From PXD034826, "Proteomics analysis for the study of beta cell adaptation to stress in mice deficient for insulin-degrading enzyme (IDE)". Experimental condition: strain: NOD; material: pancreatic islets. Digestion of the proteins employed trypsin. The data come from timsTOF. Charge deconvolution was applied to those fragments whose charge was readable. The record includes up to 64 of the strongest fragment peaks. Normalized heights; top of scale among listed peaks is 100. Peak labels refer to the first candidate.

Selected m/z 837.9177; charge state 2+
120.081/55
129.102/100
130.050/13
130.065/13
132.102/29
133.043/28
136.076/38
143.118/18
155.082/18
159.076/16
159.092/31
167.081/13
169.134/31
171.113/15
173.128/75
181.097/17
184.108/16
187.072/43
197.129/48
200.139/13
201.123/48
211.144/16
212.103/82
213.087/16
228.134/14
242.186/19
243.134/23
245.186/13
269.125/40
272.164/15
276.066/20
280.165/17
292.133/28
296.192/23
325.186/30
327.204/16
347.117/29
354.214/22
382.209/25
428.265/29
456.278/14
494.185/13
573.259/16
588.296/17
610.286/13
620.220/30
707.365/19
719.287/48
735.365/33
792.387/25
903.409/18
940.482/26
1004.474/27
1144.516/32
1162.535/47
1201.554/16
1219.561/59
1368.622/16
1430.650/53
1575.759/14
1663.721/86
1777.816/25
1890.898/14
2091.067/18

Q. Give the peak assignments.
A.
y1 +L: 132.102
y2 +I: 245.186
y4 +PN: 456.278
y10: 940.482
b2 +KI: 242.186
b3 +W: 428.265
b4 +C(cam): 588.296
b5 +F: 735.365
b6 +G: 792.387
b8 +PD: 1004.474
b10 +GT: 1162.535
b11 +G: 1219.561
b11²⁺: 610.286
b13 +PN: 1430.650
b10-H2O: 1144.516
b10-NH3²⁺: 573.259
b11-H2O: 1201.554
internal-GPN: 269.125
internal-PNI: 325.186
internal-GPNI: 382.209
internal-WC(cam)F: 494.185
immonium F: 120.081
immonium C(cam): 133.043
immonium W: 159.092

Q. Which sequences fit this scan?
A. KIWC(cam)FGPDGTGPNIL
Reliability: almost certain